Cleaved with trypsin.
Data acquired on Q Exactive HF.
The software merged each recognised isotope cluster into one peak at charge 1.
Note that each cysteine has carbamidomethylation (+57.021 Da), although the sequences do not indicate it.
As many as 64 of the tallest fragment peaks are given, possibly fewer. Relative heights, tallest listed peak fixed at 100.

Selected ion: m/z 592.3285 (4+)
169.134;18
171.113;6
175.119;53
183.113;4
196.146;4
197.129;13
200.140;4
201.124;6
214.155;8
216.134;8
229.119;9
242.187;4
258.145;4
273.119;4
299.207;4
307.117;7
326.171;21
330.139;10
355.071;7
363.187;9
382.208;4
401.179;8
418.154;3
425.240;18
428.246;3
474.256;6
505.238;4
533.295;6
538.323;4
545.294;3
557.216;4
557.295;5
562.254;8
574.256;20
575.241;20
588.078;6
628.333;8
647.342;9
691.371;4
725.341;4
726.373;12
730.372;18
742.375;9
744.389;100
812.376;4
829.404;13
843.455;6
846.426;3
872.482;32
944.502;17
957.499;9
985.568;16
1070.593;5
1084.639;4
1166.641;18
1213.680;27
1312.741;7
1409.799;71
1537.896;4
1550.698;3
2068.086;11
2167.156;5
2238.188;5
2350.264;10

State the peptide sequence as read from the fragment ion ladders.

Precursor m/z 592.3285 at 4+ works out to 2365.285 Da neutral mass.

y series, C-terminal end first, starting from the mass of water plus a proton (19.018):
y 363.187: +344.169 = a stretch of undetermined residues
y 533.295: +170.108 = a gap that fits A + V, or G + L/I (order open)
y 647.342: +114.047 = N
y 744.389: +97.047 = P
y 872.482: +128.093 = K
y 985.568: +113.086 = L/I
y 1084.639: +99.071 = V
y 1213.680: +129.041 = E
y 1312.741: +99.061 = V
y 1409.799: +97.058 = P
y 1537.896: +128.097 = K
y 2068.086: +530.190 = a stretch of undetermined residues
y 2167.156: +99.070 = V
y 2238.188: +71.032 = A
Step from the final y ion to the whole peptide (MH+): 128.10 = K

The b-ion series, read from the N-terminus, with a start of 1.007 (one proton):
b2 200.140: +199.133 = a gap that fits A + K (order open)
b3 299.207: +99.067 = V
b4 428.246: +129.039 = E
b5 557.295: +129.049 = E
b6 628.333: +71.038 = A
b7 742.375: +114.042 = N
b8 829.404: +87.029 = S
b9 957.499: +128.095 = K

That gives KAVEEANSKPVEVLKPN[170.108][344.169]; these steps do not settle the rest. L is written for L/I.

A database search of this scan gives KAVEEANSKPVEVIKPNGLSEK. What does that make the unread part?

GL weighs 170.106, for the gap of 170.108.
SEK weighs 344.170, for the gap of 344.169.
The peptide's calculated mass is 2365.285 Da.

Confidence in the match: very strong, 99%
Ion assignments:
  363.187 y3
  533.295 y5
  647.342 y6
  744.389 y7
  872.482 y8
  985.568 y9
  1084.639 y10
  1213.680 y11
  1312.741 y12
  1409.799 y13
  1537.896 y14
  2068.086 y19
  2167.156 y20
  2238.188 y21
  200.140 b2
  299.207 b3
  428.246 b4
  557.295 b5
  628.333 b6
  742.375 b7
  829.404 b8
  957.499 b9
  691.371 b13²⁺
  258.145 y2-H2O
  726.373 y7-H2O
  183.113 b2-NH3
  725.341 b7-NH3
  812.376 b8-NH3
  588.078 p-NH3⁴⁺
  169.134 internal PV-CO
  171.113 internal AV
  197.129 internal PV
  201.124 internal LS
  216.134 internal SK
  229.119 internal VE
  242.187 internal IK
  273.119 internal ANS
  326.171 internal PVE
  382.208 internal PNGL
  425.240 internal PVEV
  538.323 internal PVEVI